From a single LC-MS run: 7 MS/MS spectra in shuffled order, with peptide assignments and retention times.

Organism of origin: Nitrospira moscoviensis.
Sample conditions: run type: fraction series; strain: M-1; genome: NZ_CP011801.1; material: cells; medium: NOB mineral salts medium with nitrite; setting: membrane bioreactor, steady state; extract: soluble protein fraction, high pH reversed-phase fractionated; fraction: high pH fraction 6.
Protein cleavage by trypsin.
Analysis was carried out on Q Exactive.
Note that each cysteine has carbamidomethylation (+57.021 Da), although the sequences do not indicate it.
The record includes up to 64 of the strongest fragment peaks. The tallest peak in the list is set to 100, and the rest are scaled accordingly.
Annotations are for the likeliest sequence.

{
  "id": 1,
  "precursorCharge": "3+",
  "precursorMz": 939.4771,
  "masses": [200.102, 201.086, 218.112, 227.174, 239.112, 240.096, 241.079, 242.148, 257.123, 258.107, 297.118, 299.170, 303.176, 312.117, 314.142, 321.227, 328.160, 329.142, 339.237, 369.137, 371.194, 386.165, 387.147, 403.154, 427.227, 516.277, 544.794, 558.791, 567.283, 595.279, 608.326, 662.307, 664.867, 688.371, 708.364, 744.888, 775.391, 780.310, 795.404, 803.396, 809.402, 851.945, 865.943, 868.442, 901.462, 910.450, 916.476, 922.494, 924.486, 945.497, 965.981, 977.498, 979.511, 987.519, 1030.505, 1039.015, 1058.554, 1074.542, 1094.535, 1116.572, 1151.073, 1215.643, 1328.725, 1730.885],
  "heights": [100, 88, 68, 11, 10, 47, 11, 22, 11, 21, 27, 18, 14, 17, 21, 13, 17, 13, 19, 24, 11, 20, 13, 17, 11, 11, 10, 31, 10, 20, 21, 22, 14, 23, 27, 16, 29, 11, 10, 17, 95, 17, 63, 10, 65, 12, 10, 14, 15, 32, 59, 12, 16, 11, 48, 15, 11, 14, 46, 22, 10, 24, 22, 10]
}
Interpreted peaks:
ion	m/z
y2	218.112
y5	516.277
b2	242.148
b3	371.194
b5	595.279
b6	708.364
b8	922.494
b9	979.511
b10	1116.572
b10++	558.791
b11	1215.643
b11++	608.326
b12	1328.725
b12++	664.867
b13++	744.888
b15	1730.885
b15++	865.943
b16++	901.462
b17++	965.981
b18++	1030.505
b19++	1094.535
b20++	1151.073
y2-H2O	200.102
y2-NH3	201.086
y3-H2O	328.160
y3-NH3	329.142
y4-NH3	386.165
y8-H2O	868.442
y16-H2O++	910.450
a5	567.283
LL internal	227.174
QE-H2O internal	240.096
QQ internal	257.123
QE internal	258.107
LGQ internal	299.170
GQQ internal	314.142
EEQ-H2O internal	369.137
EEQ internal	387.147
LGQQ internal	427.227
Best candidate: IQESHITLGHVLCELAEEQLLGQQA, probability 99%
Elution time: 101.0 minutes

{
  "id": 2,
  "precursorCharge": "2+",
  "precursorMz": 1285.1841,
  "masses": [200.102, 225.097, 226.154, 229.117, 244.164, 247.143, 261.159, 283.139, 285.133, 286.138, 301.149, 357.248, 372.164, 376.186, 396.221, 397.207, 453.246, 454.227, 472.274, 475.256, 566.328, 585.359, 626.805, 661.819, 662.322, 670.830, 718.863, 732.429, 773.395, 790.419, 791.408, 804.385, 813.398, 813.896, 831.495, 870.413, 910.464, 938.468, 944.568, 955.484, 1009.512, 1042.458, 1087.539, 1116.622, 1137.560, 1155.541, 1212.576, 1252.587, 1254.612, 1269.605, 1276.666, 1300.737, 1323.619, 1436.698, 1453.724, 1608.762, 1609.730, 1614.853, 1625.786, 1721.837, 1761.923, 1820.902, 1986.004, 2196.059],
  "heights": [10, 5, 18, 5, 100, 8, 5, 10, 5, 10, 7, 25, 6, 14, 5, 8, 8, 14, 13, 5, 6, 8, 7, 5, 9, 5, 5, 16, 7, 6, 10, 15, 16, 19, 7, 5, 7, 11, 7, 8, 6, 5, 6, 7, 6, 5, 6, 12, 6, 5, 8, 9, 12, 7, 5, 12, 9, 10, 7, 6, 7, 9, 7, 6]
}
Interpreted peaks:
ion	m/z
y2	244.164
y3	357.248
y4	472.274
y5	585.359
y6	732.429
y7	831.495
y8	944.568
y10	1116.622
y12	1300.737
y15	1614.853
y16	1761.923
y18	1986.004
b2	200.102
b3	301.149
b9	955.484
b12	1269.605
b13++	670.830
b14	1453.724
b16	1625.786
b16++	813.398
y2-H2O	226.154
b3-H2O	283.139
b4-H2O	396.221
b4-NH3	397.207
b5-H2O	453.246
b5-NH3	454.227
b6-H2O	566.328
b8-H2O	790.419
b8-NH3	791.408
b9-NH3	938.468
b10-NH3	1009.512
b11-NH3	1137.560
b12-NH3	1252.587
b12-NH3++	626.805
b13-NH3	1323.619
b13-H2O++	661.819
b13-NH3++	662.322
b14-NH3	1436.698
b14-NH3++	718.863
b16-NH3	1608.762
b16-H2O++	804.385
b17-NH3	1721.837
b18-NH3	1820.902
b18-H2O++	910.464
b21-NH3	2196.059
prec-NH3++	1276.666
SH internal	225.097
DI internal	229.117
VF internal	247.143
FL internal	261.159
HF internal	285.133
LGD internal	286.138
SHF internal	372.164
FLD internal	376.186
DIVF internal	475.256
b16++ isotope	813.896
Best candidate: QATIGISHFAQDALGDIVFLDLPK, probability 99%
Elution time: 102.7 minutes

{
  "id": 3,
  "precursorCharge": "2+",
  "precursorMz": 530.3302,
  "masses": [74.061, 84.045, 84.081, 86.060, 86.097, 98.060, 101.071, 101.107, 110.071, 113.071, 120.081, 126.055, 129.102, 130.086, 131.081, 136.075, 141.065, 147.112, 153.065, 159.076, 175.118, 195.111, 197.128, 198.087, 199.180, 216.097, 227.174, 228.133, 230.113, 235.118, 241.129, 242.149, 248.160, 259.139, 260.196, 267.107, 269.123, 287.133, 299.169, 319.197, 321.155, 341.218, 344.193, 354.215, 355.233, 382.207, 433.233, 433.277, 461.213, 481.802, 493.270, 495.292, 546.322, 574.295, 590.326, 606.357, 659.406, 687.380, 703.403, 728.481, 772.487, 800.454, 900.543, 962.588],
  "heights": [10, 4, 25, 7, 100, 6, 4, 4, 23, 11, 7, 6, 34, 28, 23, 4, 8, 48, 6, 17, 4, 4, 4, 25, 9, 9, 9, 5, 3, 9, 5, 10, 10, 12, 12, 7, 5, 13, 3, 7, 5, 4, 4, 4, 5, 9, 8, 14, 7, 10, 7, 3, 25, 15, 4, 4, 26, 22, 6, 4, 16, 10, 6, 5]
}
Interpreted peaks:
ion	m/z
y1	147.112
y2	260.196
y6	728.481
y7++	433.277
y8	962.588
y8++	481.802
b2	195.111
b4	461.213
b5	574.295
b6	687.380
b6++	344.193
b7	800.454
y1-H2O	129.102
y1-NH3	130.086
LI-CO internal	199.180
LI internal	227.174
PH internal	235.118
HE internal	267.107
HELI internal	493.270
PHELI internal	590.326
immonium E-H2O	84.045
immonium K-NH3	84.081
immonium L/I	86.097
immonium K	101.107
immonium H	110.071
Best candidate: PPHELILLK, probability 99%
Probably mixed in: GTGALLLNATK (2+, m/z 529.81): b2 159.076, b3 216.097, y2 248.160, b4 287.133, y3 319.197, y5 546.322, y6 659.406, y7 772.487, y9 900.543
Elution time: 39.1 minutes

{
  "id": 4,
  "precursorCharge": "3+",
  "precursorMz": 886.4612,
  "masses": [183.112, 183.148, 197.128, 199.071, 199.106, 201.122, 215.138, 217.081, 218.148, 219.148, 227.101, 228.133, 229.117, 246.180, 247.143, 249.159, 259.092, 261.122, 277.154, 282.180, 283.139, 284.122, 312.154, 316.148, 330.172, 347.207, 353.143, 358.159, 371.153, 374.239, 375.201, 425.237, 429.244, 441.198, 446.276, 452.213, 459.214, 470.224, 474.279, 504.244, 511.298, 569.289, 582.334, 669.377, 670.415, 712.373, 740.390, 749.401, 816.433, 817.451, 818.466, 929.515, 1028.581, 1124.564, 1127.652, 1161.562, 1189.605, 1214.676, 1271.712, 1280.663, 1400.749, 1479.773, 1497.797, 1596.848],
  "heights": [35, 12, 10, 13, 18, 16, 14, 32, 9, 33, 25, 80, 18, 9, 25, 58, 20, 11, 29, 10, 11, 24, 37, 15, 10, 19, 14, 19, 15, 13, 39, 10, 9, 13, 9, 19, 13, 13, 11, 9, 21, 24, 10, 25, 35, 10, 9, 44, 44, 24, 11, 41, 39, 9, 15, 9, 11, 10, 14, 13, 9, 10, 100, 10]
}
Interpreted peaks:
ion	m/z
y2	218.148
y4	374.239
y5	511.298
y6	582.334
y8	816.433
y9	929.515
y10	1028.581
y11	1127.652
y12	1214.676
y13	1271.712
y14	1400.749
y15	1497.797
y15++	749.401
y16	1596.848
b3	228.133
b4	375.201
y2-NH3	201.122
y15-H2O	1479.773
y15-H2O++	740.390
a4	347.207
VP internal	197.128
SE-H2O internal	199.071
PE-CO internal	199.106
SE internal	217.081
VF-CO internal	219.148
PE internal	227.101
VE internal	229.117
VF internal	247.143
EE internal	259.092
PEG internal	284.122
SEV internal	316.148
VEE internal	358.159
PEGS internal	371.153
PEGSV internal	470.224
PEGSVV internal	569.289
Best candidate: GAVFVEELSEVPEGSVVIFSAHGVAK, probability 99%
Elution time: 95.7 minutes

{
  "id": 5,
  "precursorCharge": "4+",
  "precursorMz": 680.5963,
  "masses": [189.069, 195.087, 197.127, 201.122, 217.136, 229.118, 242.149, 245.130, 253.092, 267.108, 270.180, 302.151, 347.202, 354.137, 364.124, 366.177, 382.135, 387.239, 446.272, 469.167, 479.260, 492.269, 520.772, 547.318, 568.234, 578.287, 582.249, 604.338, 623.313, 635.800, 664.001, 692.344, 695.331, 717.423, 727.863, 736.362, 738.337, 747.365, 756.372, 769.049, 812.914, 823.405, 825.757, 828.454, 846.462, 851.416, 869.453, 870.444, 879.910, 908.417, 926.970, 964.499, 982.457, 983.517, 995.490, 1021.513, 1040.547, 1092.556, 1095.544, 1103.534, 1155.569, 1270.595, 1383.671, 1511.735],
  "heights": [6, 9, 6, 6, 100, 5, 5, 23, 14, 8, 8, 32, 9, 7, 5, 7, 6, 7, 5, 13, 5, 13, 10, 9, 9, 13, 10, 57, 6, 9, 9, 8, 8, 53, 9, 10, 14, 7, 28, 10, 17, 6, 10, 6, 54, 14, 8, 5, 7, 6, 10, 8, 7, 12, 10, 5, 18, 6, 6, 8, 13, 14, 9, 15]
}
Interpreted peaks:
ion	m/z
y3	347.202
y4	446.272
y5	547.318
y6	604.338
y7	717.423
y8	846.462
y9	983.517
y9++	492.269
y10	1040.547
y10++	520.772
y11	1155.569
y11++	578.287
y12	1270.595
y12++	635.800
y13	1383.671
y13++	692.344
y14++	727.863
y15	1511.735
y15++	756.372
y16++	812.914
y17++	869.453
y18++	926.970
y19++	995.490
y19+++	664.001
y21++	1103.534
y22+++	769.049
y24+++	825.757
b2	245.130
b3	302.151
b9	982.457
b10	1095.544
y8-H2O	828.454
y15-H2O++	747.365
a2	217.136
MG internal	189.069
GH internal	195.087
TV internal	201.122
DL internal	229.118
LGA internal	242.149
HD internal	253.092
EH internal	267.108
GIV internal	270.180
SEH internal	354.137
EHD-H2O internal	364.124
HDL internal	366.177
EHD internal	382.135
SEHD internal	469.167
HDLL internal	479.260
Best candidate: LMGIVSEHDLLGALDDGHELGTVTAR, probability 99%
Elution time: 89.7 minutes

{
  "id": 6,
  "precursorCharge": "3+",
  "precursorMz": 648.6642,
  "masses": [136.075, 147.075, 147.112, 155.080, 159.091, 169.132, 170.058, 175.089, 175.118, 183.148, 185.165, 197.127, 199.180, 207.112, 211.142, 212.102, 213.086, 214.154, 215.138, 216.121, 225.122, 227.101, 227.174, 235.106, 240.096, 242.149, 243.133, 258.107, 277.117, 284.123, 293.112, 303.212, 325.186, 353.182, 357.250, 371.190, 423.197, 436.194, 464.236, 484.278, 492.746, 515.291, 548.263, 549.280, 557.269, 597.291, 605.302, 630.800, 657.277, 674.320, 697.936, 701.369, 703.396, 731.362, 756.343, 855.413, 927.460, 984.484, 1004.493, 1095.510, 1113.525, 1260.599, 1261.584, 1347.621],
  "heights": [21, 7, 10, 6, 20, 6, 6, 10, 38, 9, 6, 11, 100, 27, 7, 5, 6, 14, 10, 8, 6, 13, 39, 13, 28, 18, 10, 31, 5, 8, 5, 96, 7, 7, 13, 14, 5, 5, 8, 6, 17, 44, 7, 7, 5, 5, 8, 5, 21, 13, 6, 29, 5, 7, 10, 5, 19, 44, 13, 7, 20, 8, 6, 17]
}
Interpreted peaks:
ion	m/z
y1	175.118
y2	303.212
y4	515.291
y5	701.369
y7	927.460
y7++	464.236
y8	984.484
y8++	492.746
y9	1113.525
y9++	557.269
y10	1260.599
y10++	630.800
y11	1347.621
y11++	674.320
b2	227.174
b4	484.278
y9-H2O	1095.510
y9-H2O++	548.263
a2	199.180
GP internal	155.080
SF-CO internal	207.112
PD internal	213.086
QI-CO internal	214.154
LE-CO internal	215.138
LE-H2O internal	225.122
PE internal	227.101
SF internal	235.106
EQ-H2O internal	240.096
QI internal	242.149
LE internal	243.133
EQ internal	258.107
FE internal	277.117
EGP internal	284.123
LEQ-H2O internal	353.182
LEQ internal	371.190
immonium W	159.091
Best candidate: LLEQISFEGPEWPDKR, probability 99%
Elution time: 75.1 minutes

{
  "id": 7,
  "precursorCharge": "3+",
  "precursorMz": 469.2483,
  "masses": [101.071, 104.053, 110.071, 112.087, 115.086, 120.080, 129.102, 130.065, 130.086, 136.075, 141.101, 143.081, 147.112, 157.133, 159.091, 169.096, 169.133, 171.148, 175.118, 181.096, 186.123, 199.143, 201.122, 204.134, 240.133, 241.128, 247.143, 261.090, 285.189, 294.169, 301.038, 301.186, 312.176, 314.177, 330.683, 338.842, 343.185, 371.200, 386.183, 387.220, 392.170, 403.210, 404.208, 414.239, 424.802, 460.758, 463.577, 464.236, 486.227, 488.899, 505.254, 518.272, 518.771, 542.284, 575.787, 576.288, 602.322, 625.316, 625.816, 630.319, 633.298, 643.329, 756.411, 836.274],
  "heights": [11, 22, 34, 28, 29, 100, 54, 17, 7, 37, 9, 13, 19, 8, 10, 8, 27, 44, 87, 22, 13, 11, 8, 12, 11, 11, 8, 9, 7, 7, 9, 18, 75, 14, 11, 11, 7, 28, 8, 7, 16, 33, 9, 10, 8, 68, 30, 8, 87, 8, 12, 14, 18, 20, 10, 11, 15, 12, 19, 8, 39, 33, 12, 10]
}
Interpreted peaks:
ion	m/z
y1	175.118
y3	403.210
y5++	330.683
y6++	387.220
y7++	460.758
y8++	518.272
y9++	575.787
y10++	625.316
b3	371.200
b4	486.227
b5	633.298
y3-NH3	386.183
y4-NH3	542.284
y5-NH3	643.329
y6-NH3	756.411
b2-NH3++	120.080
prec-NH3+++	463.577
immonium M	104.053
immonium R-NH3	112.087
y9++ isotope	576.288
Best candidate: RVDDFLTRPMR, probability 99%
Elution time: 40.8 minutes